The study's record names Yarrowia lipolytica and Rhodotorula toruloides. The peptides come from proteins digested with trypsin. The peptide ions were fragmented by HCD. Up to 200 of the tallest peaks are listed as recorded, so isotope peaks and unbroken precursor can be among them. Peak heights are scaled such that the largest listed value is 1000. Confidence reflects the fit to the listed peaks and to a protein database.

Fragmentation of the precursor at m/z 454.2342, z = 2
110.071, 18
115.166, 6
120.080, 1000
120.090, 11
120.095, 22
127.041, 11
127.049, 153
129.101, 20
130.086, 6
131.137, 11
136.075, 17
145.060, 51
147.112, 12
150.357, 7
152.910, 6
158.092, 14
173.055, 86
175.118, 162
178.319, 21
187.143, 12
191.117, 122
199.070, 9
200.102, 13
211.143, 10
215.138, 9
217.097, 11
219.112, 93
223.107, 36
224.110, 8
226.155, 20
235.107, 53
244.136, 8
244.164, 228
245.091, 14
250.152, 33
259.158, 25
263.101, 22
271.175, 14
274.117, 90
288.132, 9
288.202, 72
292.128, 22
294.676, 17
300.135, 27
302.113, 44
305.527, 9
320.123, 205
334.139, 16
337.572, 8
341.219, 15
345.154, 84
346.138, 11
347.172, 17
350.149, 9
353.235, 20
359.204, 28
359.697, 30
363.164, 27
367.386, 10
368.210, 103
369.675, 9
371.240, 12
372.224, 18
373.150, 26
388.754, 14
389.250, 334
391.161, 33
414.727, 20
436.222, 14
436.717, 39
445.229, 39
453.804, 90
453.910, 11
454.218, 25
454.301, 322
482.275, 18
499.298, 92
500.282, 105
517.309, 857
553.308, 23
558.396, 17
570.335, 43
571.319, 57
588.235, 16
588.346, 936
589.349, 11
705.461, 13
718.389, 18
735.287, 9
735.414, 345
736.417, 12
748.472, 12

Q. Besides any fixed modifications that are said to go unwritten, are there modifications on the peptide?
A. None.

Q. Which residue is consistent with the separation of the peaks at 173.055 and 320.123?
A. Taking the difference yields 147.068, in agreement with phenylalanine (F), residue mass 147.068.

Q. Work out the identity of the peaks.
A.
mz,ion
175.12,y1 +R
288.20,y2 +L
389.25,y3 +T
517.31,y4 +Q
259.16,y4²⁺
588.35,y5 +A
294.68,y5²⁺
735.41,y6 +F
368.21,y6²⁺
173.06,b2 +GD
320.12,b3 +F
391.16,b4 +A
158.09,y1-NH3
271.18,y2-NH3
371.24,y3-H2O
372.22,y3-NH3
499.30,y4-H2O
500.28,y4-NH3
250.15,y4-H2O²⁺
570.34,y5-H2O
571.32,y5-NH3
718.39,y6-NH3
359.20,y6-H2O²⁺
359.70,y6-NH3²⁺
302.11,b3-H2O
373.15,b4-H2O
145.06,a2
292.13,a3
363.16,a4
445.23,prec-H2O²⁺
187.14,int(TL-CO)
191.12,int(FA-CO)
200.10,int(AQ)
215.14,int(TL)
219.11,int(FA)
235.11,int(DF-CO)
263.10,int(DF)
334.14,int(DFA)
347.17,int(FAQ)
120.08,immonium F
589.35,y5 iso1
736.42,y6 iso1

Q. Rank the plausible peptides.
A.
  GDFAQTLR - near certain, 99%